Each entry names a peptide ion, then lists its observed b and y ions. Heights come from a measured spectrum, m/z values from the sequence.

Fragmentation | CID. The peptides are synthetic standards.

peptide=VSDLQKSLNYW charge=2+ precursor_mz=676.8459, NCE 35
205.097	18	y1
302.135	18	b3
336.190	1	b6^2
368.160	75	y2
415.219	16	b4
436.248	4	b8^2
482.203	16	y3
493.269	8	b9^2
526.282	13	y8^2
543.277	54	b5
574.801	88	b10^2
583.796	10	y9^2
595.287	10	y4
627.312	8	y10^2
671.372	1	b6
682.320	2	y5
758.404	15	b7
810.414	52	y6
871.488	52	b8
938.473	32	y7
985.531	100	b9
1051.557	8	y8
1148.595	79	b10
1166.584	12	y9
1253.616	2	y10

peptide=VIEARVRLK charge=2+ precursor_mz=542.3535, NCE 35
213.160	10	b2
258.187	1	y4^2
260.197	2	y2
285.174	1	b5^2
336.237	1	y5^2
342.202	5	b3
371.756	100	y6^2
412.759	48	b7^2
413.239	48	b4
416.298	2	y3
436.277	4	y7^2
469.301	17	b8^2
492.819	4	y8^2
515.366	13	y4
569.341	7	b5
668.409	3	b6
671.468	1	y5
742.505	3	y6
824.510	2	b7
871.547	3	y7
937.594	2	b8
984.631	1	y8

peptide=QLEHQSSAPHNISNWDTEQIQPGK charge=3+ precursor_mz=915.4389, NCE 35
301.187	49	y3
371.193	2	b3
400.219	2	y7^2
405.691	1	b7^2
429.246	13	y4
441.209	1	b8^2
450.743	1	y8^2
489.736	1	b9^2
508.251	3	b4
508.256	3	y9^2
542.330	6	y5
558.265	5	b10^2
601.296	4	y10^2
615.286	7	b11^2
636.310	3	b5
658.318	6	y11^2
670.388	9	y6
671.829	18	b12^2
701.833	2	y12^2
715.345	7	b13^2
723.342	3	b6
758.376	3	y13^2
772.366	8	b14^2
799.431	10	y7
810.374	6	b7
815.397	5	y14^2
865.406	18	b15^2
881.411	16	b8
883.926	25	y15^2
900.479	31	y8
922.919	2	b16^2
932.453	59	y16^2
967.971	12	y17^2
973.443	3	b17^2
1011.487	10	y18^2
1015.505	35	y9
1055.003	27	y19^2
1101.994	16	b19^2
1115.523	4	b10
1119.033	15	y20^2
1158.536	37	b20^2
1187.562	24	y21^2
1201.585	26	y10
1222.565	100	b21^2
1229.566	2	b11
1252.083	11	y22^2
1271.091	3	b22^2
1299.602	11	b23^2
1308.625	3	y23^2
1315.628	19	y11
1342.650	2	b12
1402.660	61	y12
1429.682	1	b13
1515.744	10	y13
1543.725	1	b14
1629.787	9	y14
1729.804	1	b15
1766.846	1	y15
1844.831	1	b16
1863.898	1	y16

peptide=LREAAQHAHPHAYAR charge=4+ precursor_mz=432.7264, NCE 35
175.119	2	y1
200.121	1	b3^2
205.113	1	y3^2
206.443	1	y5^3
235.640	21	b4^2
240.632	1	y4^2
246.156	4	y2
269.480	1	b7^3
270.192	1	b2
271.158	3	b5^2
284.481	1	y7^3
293.159	1	b8^3
309.161	22	y5^2
335.188	2	b6^2
338.846	1	b9^3
353.846	14	y9^3
357.688	94	y6^2
371.197	1	b10^3
396.532	1	y10^3
399.235	4	b3
409.219	19	y3
420.211	1	y11^3
426.217	3	y7^2
439.236	10	b8^2
440.562	4	b12^3
443.890	5	y12^3
461.736	18	y8^2
470.272	5	b4
480.257	59	y4
486.904	1	y13^3
494.916	10	b13^3
507.765	100	b9^2
518.596	1	b14^3
530.265	26	y9^2
538.938	1	y14^3
541.309	14	b5
556.291	2	b10^2
594.294	1	y10^2
617.315	8	y5
624.821	7	b11^2
629.813	1	y11^2
660.339	1	b12^2
665.332	1	y12^2
669.368	17	b6
714.368	16	y6
729.853	1	y13^2
741.871	1	b13^2
777.390	1	b14^2
806.427	2	b7
807.903	1	y14^2
851.427	3	y7
877.464	12	b8
922.464	1	y8
1014.523	1	b9

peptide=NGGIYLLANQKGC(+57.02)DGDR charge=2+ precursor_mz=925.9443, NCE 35
290.146	1	y2
342.177	4	b4
347.167	44	y3
462.194	4	y4
468.204	1	y8^2
505.241	5	b5
525.225	1	y9^2
560.744	4	y10^2
615.336	1	b12^2
617.286	7	y11^2
618.325	7	b6
622.225	9	y5
673.828	12	y12^2
679.246	74	y6
695.351	1	b13^2
731.409	6	b7
752.864	1	b14^2
755.359	42	y13^2
781.375	1	b15^2
802.446	6	b8
807.341	31	y7
811.901	7	y14^2
838.888	1	b16^2
840.412	16	y15^2
868.923	12	y16^2
935.400	8	y8
1044.547	12	b10
1049.443	61	y9
1120.480	100	y10
1172.642	10	b11
1229.664	4	b12
1233.564	66	y11
1346.648	29	y12
1389.694	3	b13
1504.721	42	b14
1509.711	24	y13
1561.743	1	b15
1622.796	1	y14
1676.770	13	b16
1679.817	1	y15

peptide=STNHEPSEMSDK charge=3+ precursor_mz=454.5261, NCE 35
131.574	1	y2^2
147.113	2	y1
175.090	3	y3^2
189.087	8	b2
220.598	1	b4^2
240.610	4	y4^2
262.140	5	y2
285.119	2	b5^2
305.131	4	y5^2
333.646	5	b6^2
349.172	22	y3
377.162	14	b7^2
397.173	28	y7^2
440.189	10	b4
441.683	25	b8^2
461.695	1	y8^2
480.212	41	y4
507.203	16	b9^2
530.224	3	y9^2
550.719	2	b10^2
569.231	100	b5
587.246	80	y10^2
608.233	6	b11^2
609.255	38	y5
637.770	15	y11^2
666.284	1	b6
696.287	9	y6
753.316	6	b7
793.340	7	y7
882.359	6	b8
922.382	1	y8
1013.399	1	b9

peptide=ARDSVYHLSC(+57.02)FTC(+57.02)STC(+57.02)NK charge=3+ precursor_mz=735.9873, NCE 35
211.097	2	y3^2
228.146	2	b2
261.156	4	y2
265.140	3	b5^2
305.137	3	y5^2
343.172	7	b3
385.152	4	y6^2
415.201	75	b7^2
421.186	12	y3
430.204	7	b4
471.743	31	b8^2
509.210	6	y8^2
515.259	34	b9^2
522.234	16	y4
529.273	19	b5
589.225	22	y9^2
595.275	22	b10^2
609.266	25	y5
632.741	12	y10^2
668.809	22	b11^2
689.283	20	y11^2
692.336	100	b6
719.333	60	b12^2
757.813	15	y12^2
769.297	19	y6
799.348	13	b13^2
829.395	50	b7
839.345	9	y13^2
842.864	12	b14^2
870.344	41	y7
888.879	11	y14^2
893.388	30	b15^2
932.395	14	y15^2
942.479	21	b8
973.403	15	b16^2
989.908	18	y16^2
1017.413	26	y8
1029.511	32	b9
1030.425	42	b17^2
1067.959	3	y17^2
1177.443	34	y9
1189.542	3	b10
1264.475	51	y10
1336.610	2	b11
1377.560	7	y11
1437.658	1	b12
1514.619	1	y12
1597.689	1	b13

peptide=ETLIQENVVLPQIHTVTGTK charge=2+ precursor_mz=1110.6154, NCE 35
344.182	1	b3
406.230	4	y4
457.266	1	b4
505.298	2	y5
541.304	1	y10^2
585.324	2	b5
606.346	3	y6
647.380	1	y12^2
714.367	2	b6
743.405	9	y7
807.946	1	b14^2
818.457	1	y15^2
828.410	2	b7
856.489	2	y8
858.470	1	b15^2
882.486	6	y16^2
927.478	8	b8
939.028	6	y17^2
984.547	2	y9
987.039	1	b18^2
995.570	4	y18^2
1026.547	12	b9
1037.563	2	b19^2
1046.094	1	y19^2
1081.600	100	y10
1139.631	7	b10
1194.684	40	y11
1236.683	1	b11
1293.753	27	y12
1364.742	1	b12
1392.821	4	y13
1477.826	1	b13
1506.864	7	y14
1614.885	2	b14
1635.906	4	y15
1715.933	1	b15
1763.965	2	y16
1815.001	3	b16
1877.049	1	y17
1916.049	1	b17
1973.070	1	b18

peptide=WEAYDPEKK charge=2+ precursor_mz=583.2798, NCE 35
251.155	1	y4^2
275.208	19	y2
316.129	30	b2
387.166	13	b3
390.200	1	y6^2
404.250	1	y3
425.719	4	y7^2
490.240	3	y8^2
501.303	55	y4
550.230	3	b4
616.330	10	y5
665.257	28	b5
762.309	1	b6
779.393	23	y6
850.430	100	y7
891.352	30	b7
979.473	9	y8
1019.447	6	b8

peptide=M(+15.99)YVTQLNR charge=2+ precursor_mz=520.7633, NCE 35
175.119	3	y1
289.162	15	y2
311.106	32	b2
316.180	1	y5^2
402.246	21	y3
410.174	71	b3
447.246	2	y7^2
511.222	28	b4
530.305	17	y4
631.352	100	y5
639.281	8	b5
730.421	62	y6
752.365	9	b6
866.408	5	b7
893.484	4	y7